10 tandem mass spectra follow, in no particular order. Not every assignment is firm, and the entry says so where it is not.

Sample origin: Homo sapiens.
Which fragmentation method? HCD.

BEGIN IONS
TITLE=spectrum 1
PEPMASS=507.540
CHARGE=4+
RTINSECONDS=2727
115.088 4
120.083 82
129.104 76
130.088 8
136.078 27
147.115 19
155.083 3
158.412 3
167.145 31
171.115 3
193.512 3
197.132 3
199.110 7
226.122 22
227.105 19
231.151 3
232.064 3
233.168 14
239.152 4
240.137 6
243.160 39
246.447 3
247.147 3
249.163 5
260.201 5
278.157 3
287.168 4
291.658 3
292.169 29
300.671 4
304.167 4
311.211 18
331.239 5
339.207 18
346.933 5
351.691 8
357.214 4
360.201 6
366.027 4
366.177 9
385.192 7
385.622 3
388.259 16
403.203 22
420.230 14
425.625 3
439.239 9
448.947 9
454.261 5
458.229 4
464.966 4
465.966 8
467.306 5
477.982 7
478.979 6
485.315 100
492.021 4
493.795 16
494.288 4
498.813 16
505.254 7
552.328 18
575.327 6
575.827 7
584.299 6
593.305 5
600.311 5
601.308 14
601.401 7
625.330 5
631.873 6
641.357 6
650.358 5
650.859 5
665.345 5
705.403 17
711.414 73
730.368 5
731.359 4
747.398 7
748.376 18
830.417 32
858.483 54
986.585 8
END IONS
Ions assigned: y5 = 485.315, Imm-F = 120.083, a1 = 129.104, y7 = 711.414, y8 = 858.483, y5++ = 243.160, internal PGA = 226.122, internal PE = 227.105, y1 = 147.115, internal PGAI = 339.207, y9++ = 493.795, y4 = 388.259, y1-NH3 = 130.088, y9 = 986.585, internal PE-CO = 199.110, y2 = 260.201, y3 = 331.239, internal VP = 197.132, internal PG = 155.083
Suggested sequence: [+43.0058]-IKVPDQGFIKFPEPGAIK
Est. probability: 90%
Precursor neutral mass: 2026.131 Da

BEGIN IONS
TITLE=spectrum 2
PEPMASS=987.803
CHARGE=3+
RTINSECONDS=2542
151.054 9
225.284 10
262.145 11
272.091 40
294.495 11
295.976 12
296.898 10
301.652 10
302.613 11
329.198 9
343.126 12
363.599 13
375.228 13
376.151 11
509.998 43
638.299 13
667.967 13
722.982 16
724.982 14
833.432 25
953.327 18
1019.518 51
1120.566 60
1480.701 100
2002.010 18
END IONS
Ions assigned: y13 = 1480.701, y9 = 1120.566, y8 = 1019.518, y7 = 833.432, y3 = 375.228, y2 = 262.145
Suggested sequence: [+42.0106]-MIQQTFNLFSTKDSSATWDETLLDK
Est. probability: 85%
Precursor neutral mass: 2960.387 Da

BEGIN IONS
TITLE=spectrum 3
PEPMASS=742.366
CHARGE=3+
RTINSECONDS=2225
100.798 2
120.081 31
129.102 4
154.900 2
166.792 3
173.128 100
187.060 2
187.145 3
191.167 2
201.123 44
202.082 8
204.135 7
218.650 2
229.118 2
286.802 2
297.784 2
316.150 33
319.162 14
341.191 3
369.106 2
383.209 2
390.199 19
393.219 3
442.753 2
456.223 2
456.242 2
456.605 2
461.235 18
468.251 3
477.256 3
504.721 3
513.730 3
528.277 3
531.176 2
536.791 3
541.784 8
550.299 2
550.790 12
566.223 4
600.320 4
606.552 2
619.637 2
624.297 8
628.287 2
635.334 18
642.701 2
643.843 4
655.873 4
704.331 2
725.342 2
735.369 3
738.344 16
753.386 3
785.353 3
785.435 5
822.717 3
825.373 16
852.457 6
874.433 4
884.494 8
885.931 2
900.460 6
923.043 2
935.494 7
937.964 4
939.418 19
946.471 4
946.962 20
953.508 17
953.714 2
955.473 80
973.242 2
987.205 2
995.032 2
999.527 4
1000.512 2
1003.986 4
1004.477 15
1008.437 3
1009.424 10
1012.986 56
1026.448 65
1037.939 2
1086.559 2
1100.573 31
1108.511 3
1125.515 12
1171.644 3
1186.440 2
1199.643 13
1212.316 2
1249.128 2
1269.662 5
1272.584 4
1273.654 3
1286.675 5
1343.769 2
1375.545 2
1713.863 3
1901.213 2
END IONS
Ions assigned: a2 = 173.128, y18++ = 955.473, y10 = 1026.448, y19++ = 1012.986, b2 = 201.123, b3 = 316.150, b10 = 1100.573, Imm-F = 120.081, y18-NH3++ = 946.962, y4 = 390.199, y9 = 939.418, y5 = 461.235, b9 = 953.508, y7 = 738.344, y8 = 825.373, y19-NH3++ = 1004.477, y3 = 319.162, b11 = 1199.643, b10++ = 550.790, y11 = 1125.515, y10-NH3 = 1009.424, y6 = 624.297, b10-H2O++ = 541.784, internal SN = 202.082, y2 = 204.135, b9-H2O = 935.494, b8 = 852.457, b12 = 1286.675, y19-H2O++ = 1003.986, b12++ = 643.843, y18-H2O++ = 946.471, y12 = 1272.584, b11++ = 600.320, b9++ = 477.256, y10-H2O = 1008.437, b7 = 753.386, internal PSR = 341.191, y10-H2O++ = 504.721, b9-H2O++ = 468.251, y10++ = 513.730, a11 = 1171.644, internal LD = 229.118, y12-NH3++ = 628.287, internal DPSR = 456.223
Suggested sequence: SLDPSRPVTFVSNSNYAADKG
Est. probability: 99%
Precursor neutral mass: 2224.076 Da

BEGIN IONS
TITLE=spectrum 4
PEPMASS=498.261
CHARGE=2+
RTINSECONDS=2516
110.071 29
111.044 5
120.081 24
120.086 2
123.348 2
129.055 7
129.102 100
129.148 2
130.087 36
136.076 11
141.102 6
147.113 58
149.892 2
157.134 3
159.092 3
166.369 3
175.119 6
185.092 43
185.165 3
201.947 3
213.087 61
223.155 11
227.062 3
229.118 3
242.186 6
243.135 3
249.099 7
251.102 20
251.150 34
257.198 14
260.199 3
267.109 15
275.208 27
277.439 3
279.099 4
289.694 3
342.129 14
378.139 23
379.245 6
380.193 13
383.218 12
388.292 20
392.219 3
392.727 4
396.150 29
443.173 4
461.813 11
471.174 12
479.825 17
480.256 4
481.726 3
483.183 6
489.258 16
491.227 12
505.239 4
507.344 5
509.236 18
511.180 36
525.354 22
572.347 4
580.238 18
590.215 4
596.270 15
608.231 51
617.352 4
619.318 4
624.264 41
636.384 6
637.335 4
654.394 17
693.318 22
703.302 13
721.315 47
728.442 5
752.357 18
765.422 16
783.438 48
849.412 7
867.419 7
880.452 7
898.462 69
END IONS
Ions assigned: y1-H2O = 129.102, y7 = 898.462, b2 = 213.087, y1 = 147.113, b5 = 608.231, y6 = 783.438, b6 = 721.315, a2 = 185.092, y1-NH3 = 130.087, internal DEEH = 511.180, internal HL = 251.150, internal EEH = 396.150, Imm-H = 110.071, y2 = 275.208, internal EEH-H2O = 378.139, y4 = 525.354, a6 = 693.318, y3 = 388.292, a5 = 580.238, internal EEHL = 509.236, y5 = 654.394, precursor-H2O++ = 489.258, y6-H2O = 765.422, internal EH = 267.109, b3 = 342.129, y2-H2O = 257.198, internal EHL = 380.193, b6-H2O = 703.302, b4 = 471.174, y6-H2O++ = 383.218, internal HL-CO = 223.155, b7 = 849.412, internal EH-H2O = 249.099, y7-H2O = 880.452, internal LK = 242.186, internal HLK = 379.245, y5-H2O = 636.384, y4-H2O = 507.344, b5-H2O = 590.215, y6++ = 392.219
Suggested sequence: PDEEHLKK
Est. probability: 99%
Precursor neutral mass: 994.507 Da

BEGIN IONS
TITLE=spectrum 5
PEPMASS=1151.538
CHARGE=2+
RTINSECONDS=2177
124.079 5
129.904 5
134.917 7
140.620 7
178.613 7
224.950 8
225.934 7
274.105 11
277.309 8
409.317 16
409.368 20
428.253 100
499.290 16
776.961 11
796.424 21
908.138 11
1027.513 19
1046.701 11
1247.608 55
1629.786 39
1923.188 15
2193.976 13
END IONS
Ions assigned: y4 = 428.253, y13 = 1247.608, y17 = 1629.786, y8 = 796.424, y11 = 1027.513, y5 = 499.290, b3 = 274.105
Suggested sequence: SADVGDQPGEVGYSGSPAEAPPSK
Est. probability: 90%
Precursor neutral mass: 2301.061 Da

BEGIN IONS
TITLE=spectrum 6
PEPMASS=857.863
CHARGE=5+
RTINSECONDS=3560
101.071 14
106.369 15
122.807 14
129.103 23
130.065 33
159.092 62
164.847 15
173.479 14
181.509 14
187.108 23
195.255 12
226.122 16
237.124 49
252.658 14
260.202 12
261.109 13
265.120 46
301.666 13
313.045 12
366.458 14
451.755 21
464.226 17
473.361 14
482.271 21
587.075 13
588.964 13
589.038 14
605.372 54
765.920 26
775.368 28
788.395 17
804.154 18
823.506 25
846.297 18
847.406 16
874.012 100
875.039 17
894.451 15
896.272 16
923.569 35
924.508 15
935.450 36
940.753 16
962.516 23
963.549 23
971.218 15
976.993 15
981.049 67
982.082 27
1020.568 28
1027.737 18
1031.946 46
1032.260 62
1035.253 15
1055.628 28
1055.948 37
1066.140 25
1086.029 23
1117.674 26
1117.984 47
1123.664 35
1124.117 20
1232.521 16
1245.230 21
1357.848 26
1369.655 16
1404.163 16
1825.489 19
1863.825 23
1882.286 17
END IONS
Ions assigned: y15++ = 874.012, y17++ = 981.049, Imm-W = 159.092, y5 = 605.372, a2 = 237.124, b2 = 265.120, y16++ = 923.569, y14++ = 823.506, y1-H2O = 129.103, b4 = 464.226, Imm-Q = 101.071, y2 = 260.202
Suggested sequence: TYAQGGQQTWAPERPLVGVNGLDVTSLRPFDLVIPFTIK selected as M+1
Est. probability: 40%
Other candidates: TYAQGGQQTWAPERPLVGVN[+0.9840]GLDVTSLRPFDLVIPFTIK, probability 15%
Precursor neutral mass: 4284.279 Da (M+1 peak)

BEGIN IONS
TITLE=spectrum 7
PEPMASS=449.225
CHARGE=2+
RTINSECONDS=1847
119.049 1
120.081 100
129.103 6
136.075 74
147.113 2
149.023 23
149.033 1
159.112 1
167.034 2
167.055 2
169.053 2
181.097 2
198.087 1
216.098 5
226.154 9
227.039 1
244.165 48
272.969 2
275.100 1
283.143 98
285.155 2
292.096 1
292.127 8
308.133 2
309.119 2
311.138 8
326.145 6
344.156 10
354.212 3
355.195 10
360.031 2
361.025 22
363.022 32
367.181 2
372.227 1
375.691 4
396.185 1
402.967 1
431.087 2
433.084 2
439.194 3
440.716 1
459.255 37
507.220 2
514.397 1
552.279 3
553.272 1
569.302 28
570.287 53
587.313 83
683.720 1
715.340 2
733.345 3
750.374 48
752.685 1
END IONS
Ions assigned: Imm-F = 120.081, a2 = 283.143, y5 = 587.313, Imm-Y = 136.075, y5-NH3 = 570.287, y6 = 750.374, y2 = 244.165, y4 = 459.255, y5-H2O = 569.302, y3-NH3 = 355.195, internal QSQ = 344.156, y2-H2O = 226.154, internal YQ = 292.127, b2 = 311.138, internal QSQ-H2O = 326.145, y1-H2O = 129.103, internal QS = 216.098, y6++ = 375.691, y3-H2O = 354.212, b3 = 439.194, y5-H2O++ = 285.155, y6-NH3++ = 367.181, y1 = 147.113, internal YQSQ = 507.220, internal QS-H2O = 198.087, precursor-NH3++ = 440.716, y3 = 372.227
Suggested sequence: FYQSQPK
Est. probability: 99%
Precursor neutral mass: 896.435 Da

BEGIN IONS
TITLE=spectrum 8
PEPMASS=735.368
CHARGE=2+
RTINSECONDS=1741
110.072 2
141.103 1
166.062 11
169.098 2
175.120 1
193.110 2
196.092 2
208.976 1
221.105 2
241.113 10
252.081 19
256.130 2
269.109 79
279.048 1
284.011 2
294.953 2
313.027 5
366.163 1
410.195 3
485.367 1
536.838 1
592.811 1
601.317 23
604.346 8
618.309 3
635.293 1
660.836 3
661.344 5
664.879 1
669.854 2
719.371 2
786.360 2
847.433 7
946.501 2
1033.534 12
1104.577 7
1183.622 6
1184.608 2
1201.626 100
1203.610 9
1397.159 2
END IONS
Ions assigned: y11 = 1201.626, b2 = 269.109, y11++ = 601.317, y9 = 1033.534, a2 = 241.113, y5 = 604.346, y10 = 1104.577, y7 = 847.433, y11-H2O = 1183.622, y12-H2O++ = 660.836, y8 = 946.501, Imm-H = 110.072, y6 = 719.371, y12++ = 669.854, internal PAS = 256.130, y11-NH3 = 1184.608, internal PA = 169.098, internal PA-CO = 141.103, b3 = 366.163, y1 = 175.120
Suggested sequence: MHPASVQDQTTVR
Est. probability: 99%
Precursor neutral mass: 1468.721 Da

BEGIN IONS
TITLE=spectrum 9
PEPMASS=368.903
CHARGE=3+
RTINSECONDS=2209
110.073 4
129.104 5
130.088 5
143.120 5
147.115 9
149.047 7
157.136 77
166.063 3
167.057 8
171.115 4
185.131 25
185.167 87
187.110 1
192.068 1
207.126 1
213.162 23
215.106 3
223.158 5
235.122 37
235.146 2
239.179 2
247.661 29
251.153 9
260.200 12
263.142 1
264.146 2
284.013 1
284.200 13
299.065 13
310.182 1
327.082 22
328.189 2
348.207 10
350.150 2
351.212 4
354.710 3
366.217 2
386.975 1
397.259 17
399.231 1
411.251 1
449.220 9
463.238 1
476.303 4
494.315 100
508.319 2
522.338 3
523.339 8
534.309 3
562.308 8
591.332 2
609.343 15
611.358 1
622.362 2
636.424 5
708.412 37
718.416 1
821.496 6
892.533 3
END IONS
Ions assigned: a2 = 185.167, b2 = 213.162, b3 = 284.200, y1 = 147.115, y1-NH3 = 130.088, y1-H2O = 129.104, y2 = 310.182
Suggested sequence: LVALVVLSYK
Est. probability: 90%
Precursor neutral mass: 1103.687 Da

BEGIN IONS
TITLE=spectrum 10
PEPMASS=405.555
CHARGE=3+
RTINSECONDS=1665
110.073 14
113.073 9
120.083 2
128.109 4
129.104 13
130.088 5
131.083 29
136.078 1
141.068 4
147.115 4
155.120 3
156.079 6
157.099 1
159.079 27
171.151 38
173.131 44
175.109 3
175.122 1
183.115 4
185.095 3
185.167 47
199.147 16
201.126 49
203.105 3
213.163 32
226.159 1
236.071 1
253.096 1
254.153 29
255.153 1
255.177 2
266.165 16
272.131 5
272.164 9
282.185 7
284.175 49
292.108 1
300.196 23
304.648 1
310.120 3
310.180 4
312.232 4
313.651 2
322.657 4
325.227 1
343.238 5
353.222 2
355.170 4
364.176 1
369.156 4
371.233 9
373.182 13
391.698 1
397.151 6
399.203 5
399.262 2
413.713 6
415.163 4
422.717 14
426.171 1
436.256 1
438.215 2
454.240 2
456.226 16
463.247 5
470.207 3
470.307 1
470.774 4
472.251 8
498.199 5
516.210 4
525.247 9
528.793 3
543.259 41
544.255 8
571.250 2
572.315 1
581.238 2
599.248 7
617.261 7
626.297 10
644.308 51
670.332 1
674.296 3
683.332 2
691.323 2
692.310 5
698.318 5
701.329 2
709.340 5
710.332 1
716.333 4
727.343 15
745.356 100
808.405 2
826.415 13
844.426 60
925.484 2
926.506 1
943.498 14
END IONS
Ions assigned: y7 = 745.356, y8 = 844.426, y6 = 644.308, internal SL = 201.126, y2 = 284.175, internal LV-CO = 185.167, internal SL-CO = 173.131, y5 = 543.259, internal VV-CO = 171.151, internal LV = 213.163, a2 = 131.083, b3-H2O = 254.153, b2 = 159.079, internal SLV = 300.196, internal VV = 199.147, y2-H2O = 266.165, y4 = 456.226, y7-H2O = 727.343, y8++ = 422.717, y9 = 943.498, Imm-H = 110.073, y8-H2O = 826.415, y7++ = 373.182, y1-H2O = 129.104, y6-H2O = 626.297, b3 = 272.164, y5-H2O = 525.247, b4 = 371.233, y9++ = 472.251, internal SLV-H2O = 282.185, internal SGDH = 397.151, y8-H2O++ = 413.713, y9-H2O++ = 463.247, y1-NH3 = 130.088, y5++ = 272.131, a4 = 343.238, y3 = 399.203, y1 = 147.115, y6++ = 322.657, internal SL-H2O = 183.115, internal LVV = 312.232, b2-H2O = 141.068, y10++ = 528.793, internal TT-H2O = 185.095, internal TT = 203.105, internal TT-CO = 175.109, internal GDH = 310.120, internal SLVV = 399.262, y4-H2O = 438.215, y9-H2O = 925.484, y6-H2O++ = 313.651, b4-H2O = 353.222, y7-H2O++ = 364.176, y11++ = 572.315, internal DH = 253.096, b5 = 470.307
Suggested sequence: ASLVVTTSGDHK
Est. probability: 99%
Precursor neutral mass: 1213.643 Da